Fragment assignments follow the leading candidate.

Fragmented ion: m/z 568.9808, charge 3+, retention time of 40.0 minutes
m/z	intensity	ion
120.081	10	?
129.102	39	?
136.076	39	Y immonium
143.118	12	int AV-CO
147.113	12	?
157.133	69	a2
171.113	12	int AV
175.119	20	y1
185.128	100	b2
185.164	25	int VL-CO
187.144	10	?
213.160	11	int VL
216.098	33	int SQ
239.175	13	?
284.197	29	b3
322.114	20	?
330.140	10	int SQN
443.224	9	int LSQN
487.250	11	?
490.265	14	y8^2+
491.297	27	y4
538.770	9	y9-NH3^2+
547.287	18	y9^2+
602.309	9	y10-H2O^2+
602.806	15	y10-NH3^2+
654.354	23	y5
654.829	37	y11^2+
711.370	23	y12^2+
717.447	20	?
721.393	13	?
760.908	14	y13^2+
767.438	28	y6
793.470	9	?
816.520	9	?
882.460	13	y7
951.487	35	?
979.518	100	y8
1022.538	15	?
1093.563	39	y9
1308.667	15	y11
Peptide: IAVLSQNPN[+0.9840]LYSTKR (99%)
Mods: deamidation on N9
Intensity explained: 78%
Bond coverage: 10 of 14
Observed mass: 1703.921 Da

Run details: The specimen is from Maribacter sp. MAR_2009_72. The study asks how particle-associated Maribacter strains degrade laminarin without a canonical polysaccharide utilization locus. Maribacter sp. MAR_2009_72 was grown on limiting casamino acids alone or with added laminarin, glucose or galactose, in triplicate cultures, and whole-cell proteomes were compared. Sample conditions: strain: MAR_2009_72 (DSM 29384); material: cells; medium: HaHa_100V with 0.3 g/L casamino acids; treatment: galactose; dose: 2 g/L; time: harvest at OD600 0.25. The enzyme used for digestion was trypsin. The measurements used Q Exactive HF as the mass spectrometer and HCD for fragmentation.